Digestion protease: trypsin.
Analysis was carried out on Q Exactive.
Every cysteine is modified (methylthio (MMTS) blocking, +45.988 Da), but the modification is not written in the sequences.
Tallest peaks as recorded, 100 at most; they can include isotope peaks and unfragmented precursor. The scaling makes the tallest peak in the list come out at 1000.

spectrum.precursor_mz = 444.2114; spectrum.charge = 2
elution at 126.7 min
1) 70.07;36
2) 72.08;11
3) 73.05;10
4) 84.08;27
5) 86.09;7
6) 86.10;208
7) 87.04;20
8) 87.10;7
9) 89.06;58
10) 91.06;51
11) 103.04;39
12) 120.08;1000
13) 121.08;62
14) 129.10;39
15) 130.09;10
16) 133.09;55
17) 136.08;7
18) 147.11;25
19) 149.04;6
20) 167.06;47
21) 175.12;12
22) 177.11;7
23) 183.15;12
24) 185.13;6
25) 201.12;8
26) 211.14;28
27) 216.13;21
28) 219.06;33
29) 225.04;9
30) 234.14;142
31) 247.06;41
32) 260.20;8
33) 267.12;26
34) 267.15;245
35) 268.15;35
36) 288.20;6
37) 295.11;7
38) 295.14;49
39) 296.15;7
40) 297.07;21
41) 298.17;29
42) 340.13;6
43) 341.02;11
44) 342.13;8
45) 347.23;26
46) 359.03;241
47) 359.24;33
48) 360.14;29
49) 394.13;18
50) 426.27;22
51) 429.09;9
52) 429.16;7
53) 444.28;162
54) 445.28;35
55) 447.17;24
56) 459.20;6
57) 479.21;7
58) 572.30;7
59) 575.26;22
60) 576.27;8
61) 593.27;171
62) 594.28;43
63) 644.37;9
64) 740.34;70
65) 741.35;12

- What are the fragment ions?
  147.11	y1
234.14	y2
347.23	y3
593.27	y5
740.34	y6
295.14	b2
129.10	y1-18
130.09	y1-17
216.13	y2-18
426.27	y4-18
575.26	y5-18
267.15	a2
183.15	PL-28 internal
201.12	LS internal
211.14	PL internal
219.06	CP-28 internal
247.06	CP internal
297.07	FC internal
298.17	PLS internal
360.14	CPL internal
394.13	FCP internal
447.17	CPLS internal
70.07	imm. P
84.08	imm. K-17
86.10	imm. L/I
120.08	imm. F
87.10	imm. L/I isotope
121.08	imm. F isotope
268.15	a2 isotope
296.15	b2 isotope
576.27	y5-18 isotope
594.28	y5 isotope
741.35	y6 isotope

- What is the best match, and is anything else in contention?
  - FFCPLSK, probability 99%